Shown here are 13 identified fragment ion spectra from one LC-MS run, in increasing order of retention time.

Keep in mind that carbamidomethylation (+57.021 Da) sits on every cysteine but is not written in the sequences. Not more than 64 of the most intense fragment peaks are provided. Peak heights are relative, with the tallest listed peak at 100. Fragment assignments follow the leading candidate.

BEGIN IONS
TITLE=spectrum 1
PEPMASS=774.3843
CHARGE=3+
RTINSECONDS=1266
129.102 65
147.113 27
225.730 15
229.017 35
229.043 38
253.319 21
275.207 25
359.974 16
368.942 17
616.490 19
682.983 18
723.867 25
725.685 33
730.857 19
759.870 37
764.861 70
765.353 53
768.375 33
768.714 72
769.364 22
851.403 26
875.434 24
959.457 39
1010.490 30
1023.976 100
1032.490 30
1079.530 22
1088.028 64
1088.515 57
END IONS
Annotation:
ion	m/z
y1	147.113
y2	275.207
y12^2+	723.867
b7	875.434
b14^2+	851.403
b16^2+	959.457
b17^2+	1023.976
b18^2+	1088.028
y1-H2O	129.102
y18-NH3^2+	1088.515
b18-NH3^2+	1079.530
precursor-H2O^3+	768.375
precursor-NH3^3+	768.714
Proposed peptide: KAQFERDLQGRDEQSEEKK 90%
Observed mass: 2320.131 Da

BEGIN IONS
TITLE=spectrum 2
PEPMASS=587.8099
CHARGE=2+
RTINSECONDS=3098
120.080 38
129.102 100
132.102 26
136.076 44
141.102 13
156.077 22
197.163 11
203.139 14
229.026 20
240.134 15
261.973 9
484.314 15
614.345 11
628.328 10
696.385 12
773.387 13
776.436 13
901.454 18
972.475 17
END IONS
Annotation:
ion	m/z
y1	132.102
y2	203.139
b4	484.314
b6	773.387
b8	972.475
b2-H2O	240.134
Proposed peptide: KEIICEQAAI 99%
Observed mass: 1173.605 Da

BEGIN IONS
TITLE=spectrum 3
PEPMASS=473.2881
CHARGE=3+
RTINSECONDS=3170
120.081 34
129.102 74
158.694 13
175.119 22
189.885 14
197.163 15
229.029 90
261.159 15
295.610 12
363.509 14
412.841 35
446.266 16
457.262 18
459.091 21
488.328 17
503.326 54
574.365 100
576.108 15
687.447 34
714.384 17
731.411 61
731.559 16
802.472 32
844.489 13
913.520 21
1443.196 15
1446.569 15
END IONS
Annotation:
ion	m/z
y4	503.326
y5	574.365
y6	687.447
y7	802.472
b4	488.328
b6	731.411
b7	844.489
y1-H2O	129.102
y8-NH3	913.520
y8-NH3^2+	457.262
b6-NH3	714.384
internal LF	261.159
imm F	120.081
Proposed peptide: KLFVQDLATRVK 90%
Observed mass: 1416.842 Da

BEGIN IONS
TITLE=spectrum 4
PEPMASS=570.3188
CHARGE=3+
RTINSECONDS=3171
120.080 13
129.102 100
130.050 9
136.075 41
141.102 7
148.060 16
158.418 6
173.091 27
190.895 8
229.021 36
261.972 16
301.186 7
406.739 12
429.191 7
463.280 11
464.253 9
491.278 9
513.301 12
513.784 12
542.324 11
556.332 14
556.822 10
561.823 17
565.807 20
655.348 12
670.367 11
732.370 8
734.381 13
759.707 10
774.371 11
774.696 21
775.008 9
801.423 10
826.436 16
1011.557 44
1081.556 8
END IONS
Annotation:
ion	m/z
y2	173.091
y3	301.186
y14^2+	734.381
b6	670.367
b12^2+	655.348
Proposed peptide: KLEGELKGPELDVKGP 90%
Observed mass: 1707.935 Da

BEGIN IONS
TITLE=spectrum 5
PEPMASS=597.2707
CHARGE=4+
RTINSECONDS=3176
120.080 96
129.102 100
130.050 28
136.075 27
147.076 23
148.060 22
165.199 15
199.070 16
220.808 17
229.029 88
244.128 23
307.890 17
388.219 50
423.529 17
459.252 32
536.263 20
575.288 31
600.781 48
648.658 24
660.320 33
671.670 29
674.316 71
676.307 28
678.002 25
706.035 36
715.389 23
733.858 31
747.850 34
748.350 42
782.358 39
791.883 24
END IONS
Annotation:
ion	m/z
y4	388.219
y5	459.252
y7	676.307
b8^2+	536.263
b9^2+	600.781
b10^2+	674.316
b11^2+	747.850
y1-H2O	129.102
b12-H2O^2+	782.358
imm F	120.080
b11^2+ M+1	748.350
Proposed peptide: KINHCRFDEFFSEGCAPGSK 90%
Observed mass: 2385.054 Da

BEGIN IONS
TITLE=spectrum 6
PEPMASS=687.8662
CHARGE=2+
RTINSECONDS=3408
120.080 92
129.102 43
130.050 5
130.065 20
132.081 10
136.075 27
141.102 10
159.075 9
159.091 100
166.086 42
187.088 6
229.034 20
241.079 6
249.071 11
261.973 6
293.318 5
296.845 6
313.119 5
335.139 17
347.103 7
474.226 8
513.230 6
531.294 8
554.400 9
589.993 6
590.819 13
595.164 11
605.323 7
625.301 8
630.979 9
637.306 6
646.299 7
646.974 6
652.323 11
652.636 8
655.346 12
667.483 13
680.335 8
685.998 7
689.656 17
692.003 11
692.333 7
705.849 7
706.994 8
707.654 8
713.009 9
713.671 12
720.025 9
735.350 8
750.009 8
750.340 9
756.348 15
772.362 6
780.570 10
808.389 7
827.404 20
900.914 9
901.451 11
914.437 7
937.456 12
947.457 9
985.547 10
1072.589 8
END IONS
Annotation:
ion	m/z
y2	249.071
y5	595.164
b5	554.400
b6	667.483
b7	780.570
Proposed peptide: KKALLLLCGEDD 90%
Observed mass: 1373.718 Da

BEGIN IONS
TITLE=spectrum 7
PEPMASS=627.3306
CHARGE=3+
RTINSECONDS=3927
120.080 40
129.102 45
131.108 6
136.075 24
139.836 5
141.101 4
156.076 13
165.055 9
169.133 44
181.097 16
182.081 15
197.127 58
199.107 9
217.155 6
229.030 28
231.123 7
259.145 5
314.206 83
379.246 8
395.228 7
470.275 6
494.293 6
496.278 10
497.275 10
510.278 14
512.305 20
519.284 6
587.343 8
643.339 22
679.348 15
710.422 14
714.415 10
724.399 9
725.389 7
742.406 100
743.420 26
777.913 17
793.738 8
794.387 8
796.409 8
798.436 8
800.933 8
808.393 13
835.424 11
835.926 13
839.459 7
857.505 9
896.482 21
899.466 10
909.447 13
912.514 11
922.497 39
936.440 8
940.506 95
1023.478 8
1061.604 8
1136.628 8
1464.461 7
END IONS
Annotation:
ion	m/z
y1	182.081
y5	679.348
y6	808.393
y7	909.447
y8	1023.478
b3	379.246
b6	710.422
b7	857.505
imm F	120.080
imm Y	136.075
Proposed peptide: KHIFALFNTEQRNVY 90%
Observed mass: 1878.970 Da
Likely co-fragmented peptide: KDLTGQVPTPVV [z=2] - y2 217.155, y3 314.206, y5 512.305, b6 643.339, b7 742.406, b8 839.459, b9 940.506, b11 1136.628

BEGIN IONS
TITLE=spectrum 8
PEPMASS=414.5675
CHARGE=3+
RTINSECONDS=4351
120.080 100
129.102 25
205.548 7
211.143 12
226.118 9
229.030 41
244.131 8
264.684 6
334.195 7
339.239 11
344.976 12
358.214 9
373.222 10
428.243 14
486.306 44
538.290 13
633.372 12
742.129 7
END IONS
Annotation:
ion	m/z
y4	538.290
b3	339.239
b4	486.306
b5	633.372
internal PL	211.143
internal DK	244.131
internal PLF	358.214
imm F	120.080
Proposed peptide: KPLFFADKLY 90%
Observed mass: 1240.681 Da

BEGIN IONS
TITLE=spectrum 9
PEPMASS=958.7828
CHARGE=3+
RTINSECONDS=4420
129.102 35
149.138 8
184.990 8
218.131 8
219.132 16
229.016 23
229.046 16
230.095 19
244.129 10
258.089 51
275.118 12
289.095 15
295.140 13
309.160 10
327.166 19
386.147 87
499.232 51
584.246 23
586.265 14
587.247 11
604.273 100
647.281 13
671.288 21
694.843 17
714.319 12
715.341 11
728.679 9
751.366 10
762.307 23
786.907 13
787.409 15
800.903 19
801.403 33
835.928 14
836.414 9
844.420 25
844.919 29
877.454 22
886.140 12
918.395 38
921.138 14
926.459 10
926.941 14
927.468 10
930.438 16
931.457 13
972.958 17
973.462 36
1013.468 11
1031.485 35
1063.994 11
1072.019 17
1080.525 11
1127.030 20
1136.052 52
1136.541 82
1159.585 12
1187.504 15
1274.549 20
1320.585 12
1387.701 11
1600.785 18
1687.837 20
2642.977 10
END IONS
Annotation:
ion	m/z
y2	219.132
y5	604.273
y8	930.438
y10	1187.504
y11	1274.549
b2	244.129
b6	647.281
b7	762.307
b9	918.395
b10	1031.485
b11	1159.585
b13	1387.701
b14^2+	751.366
b15	1600.785
b15^2+	800.903
b16	1687.837
b16^2+	844.420
b18^2+	972.958
b20^2+	1072.019
b21^2+	1136.052
y5-H2O	586.265
y5-NH3	587.247
y6-H2O	714.319
b3-H2O	386.147
b10-H2O	1013.468
b21-H2O^2+	1127.030
internal PC-CO	230.095
internal PC	258.089
internal CQ	289.095
internal PTQ	327.166
internal PCQL	499.232
internal PCPTQ	584.246
b15^2+ M+1	801.403
b16^2+ M+1	844.919
b18^2+ M+1	973.462
Proposed peptide: KDCGSVDGVIKEVNVSPCPTQPCQLS 99%
Observed mass: 2873.327 Da

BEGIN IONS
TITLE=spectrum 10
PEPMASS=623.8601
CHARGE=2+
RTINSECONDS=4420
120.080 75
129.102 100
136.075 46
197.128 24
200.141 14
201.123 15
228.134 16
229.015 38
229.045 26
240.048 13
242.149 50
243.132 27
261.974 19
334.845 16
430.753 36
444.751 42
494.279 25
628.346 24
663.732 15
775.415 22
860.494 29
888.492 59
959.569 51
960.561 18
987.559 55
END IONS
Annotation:
ion	m/z
b5	628.346
b6	775.415
b7	888.492
b7^2+	444.751
b8	987.559
b8^2+	494.279
y2-H2O	242.149
y2-NH3	243.132
a7	860.494
a8	959.569
imm F	120.080
Proposed peptide: KRDVEFLVQL 90%
Observed mass: 1245.706 Da

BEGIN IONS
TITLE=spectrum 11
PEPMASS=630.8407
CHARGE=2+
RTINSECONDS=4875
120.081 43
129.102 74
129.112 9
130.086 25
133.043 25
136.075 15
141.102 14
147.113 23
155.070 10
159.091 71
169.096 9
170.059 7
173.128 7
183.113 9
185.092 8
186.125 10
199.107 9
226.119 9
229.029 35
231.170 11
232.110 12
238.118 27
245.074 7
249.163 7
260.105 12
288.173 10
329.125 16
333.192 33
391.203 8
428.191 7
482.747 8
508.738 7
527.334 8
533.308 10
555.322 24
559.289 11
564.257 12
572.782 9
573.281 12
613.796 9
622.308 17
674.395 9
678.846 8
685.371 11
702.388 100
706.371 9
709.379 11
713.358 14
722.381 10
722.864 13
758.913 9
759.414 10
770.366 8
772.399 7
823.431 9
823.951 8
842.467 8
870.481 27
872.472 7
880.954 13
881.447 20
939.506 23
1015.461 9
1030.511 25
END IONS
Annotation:
ion	m/z
y2	231.170
y3	391.203
y5	559.289
b5	555.322
b6	702.388
b8	870.481
b9	1030.511
b2-NH3	226.119
b6-NH3	685.371
a6	674.395
internal PAC	329.125
imm F	120.081
imm C(cam)	133.043
Proposed peptide: KNQALFPACVL 90%
Observed mass: 1259.667 Da

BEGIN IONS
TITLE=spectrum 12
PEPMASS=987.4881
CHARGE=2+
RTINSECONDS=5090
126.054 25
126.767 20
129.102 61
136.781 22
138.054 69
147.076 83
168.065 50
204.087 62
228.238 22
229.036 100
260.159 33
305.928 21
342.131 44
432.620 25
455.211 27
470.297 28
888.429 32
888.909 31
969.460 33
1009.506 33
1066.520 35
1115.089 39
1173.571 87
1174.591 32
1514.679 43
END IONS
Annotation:
ion	m/z
y1	147.076
y2	260.159
b4	470.297
b10	1173.571
b13	1514.679
y9-H2O	969.460
internal EPD	342.131
internal DLPE	455.211
Proposed peptide: KIDLPEYQGEPDEISIQ 90%
Observed mass: 1972.962 Da

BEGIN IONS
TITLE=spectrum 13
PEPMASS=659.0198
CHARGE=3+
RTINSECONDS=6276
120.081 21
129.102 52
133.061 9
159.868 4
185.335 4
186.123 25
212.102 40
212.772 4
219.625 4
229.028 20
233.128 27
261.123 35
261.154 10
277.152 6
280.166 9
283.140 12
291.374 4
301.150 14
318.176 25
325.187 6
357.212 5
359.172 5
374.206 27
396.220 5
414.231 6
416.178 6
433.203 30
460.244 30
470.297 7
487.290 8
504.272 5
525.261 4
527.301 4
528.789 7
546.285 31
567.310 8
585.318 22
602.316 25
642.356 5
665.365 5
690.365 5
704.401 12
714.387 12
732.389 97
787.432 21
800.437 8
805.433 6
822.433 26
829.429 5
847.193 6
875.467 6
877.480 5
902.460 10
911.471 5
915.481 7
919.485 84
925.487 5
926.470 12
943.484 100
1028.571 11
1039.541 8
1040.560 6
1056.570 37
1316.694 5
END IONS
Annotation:
ion	m/z
y1	133.061
y2	261.154
y3	318.176
y4	433.203
y5	546.285
y7	822.433
y8	919.485
y8^2+	460.244
b3	357.212
b4	470.297
b5	585.318
b6	732.389
b8	943.484
b9	1056.570
b9^2+	528.789
b11	1316.694
y3-NH3	301.150
y4-NH3	416.178
y8-NH3	902.460
b5-H2O	567.310
b6-H2O	714.387
b9-NH3	1039.541
a9	1028.571
internal GK	186.123
internal PN	212.102
internal PY-CO	233.128
internal PY	261.123
internal YL	277.152
internal PNL	325.187
internal FPN	359.172
internal LPY	374.206
internal LDGK	414.231
internal LPYL	487.290
internal PYLLD	602.316
imm F	120.081
Proposed peptide: KLDLDFPNLPYLLDGKN 99%
Observed mass: 1974.038 Da

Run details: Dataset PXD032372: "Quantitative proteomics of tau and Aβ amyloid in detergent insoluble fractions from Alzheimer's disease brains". Sampled organism(s): Homo sapiens. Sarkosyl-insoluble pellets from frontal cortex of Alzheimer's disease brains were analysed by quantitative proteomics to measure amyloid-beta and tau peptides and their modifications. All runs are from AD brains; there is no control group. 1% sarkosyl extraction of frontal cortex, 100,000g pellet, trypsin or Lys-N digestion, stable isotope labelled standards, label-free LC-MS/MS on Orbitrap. Proteolysis: Lys-N. Acquisition: HCD on Orbitrap Eclipse.